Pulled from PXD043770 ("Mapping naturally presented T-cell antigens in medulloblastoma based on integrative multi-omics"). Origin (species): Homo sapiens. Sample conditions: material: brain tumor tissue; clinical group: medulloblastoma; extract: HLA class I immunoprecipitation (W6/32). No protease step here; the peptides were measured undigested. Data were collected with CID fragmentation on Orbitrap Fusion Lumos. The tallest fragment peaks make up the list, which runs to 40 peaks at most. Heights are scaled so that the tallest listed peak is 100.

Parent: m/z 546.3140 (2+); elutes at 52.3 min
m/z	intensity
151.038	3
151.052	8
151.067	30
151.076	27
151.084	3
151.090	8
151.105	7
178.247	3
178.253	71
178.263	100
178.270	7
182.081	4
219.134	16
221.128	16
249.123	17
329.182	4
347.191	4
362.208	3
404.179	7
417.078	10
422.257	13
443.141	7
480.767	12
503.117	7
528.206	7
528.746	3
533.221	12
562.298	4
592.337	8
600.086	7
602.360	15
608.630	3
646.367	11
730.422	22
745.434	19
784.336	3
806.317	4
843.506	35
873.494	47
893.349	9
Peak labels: y2+ (219.13), a2+ (221.13), b2+ (249.12), y3-H2O+ (329.18), y3+ (347.19), b3+ (362.21), y7++ (422.26), b8++ (480.77), y5+ (602.36), b5+ (646.37), y6+ (730.42), b6+ (745.43), y7+ (843.51), b7+ (873.49)
Likeliest peptide: TFIQRVQSL [confident, 99%]
Modified residues: none
Error: -0.0 ppm
Matched intensity: 39%
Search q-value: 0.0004
Protein's organism: Homo sapiens
Neutral mass: 1090.613 Da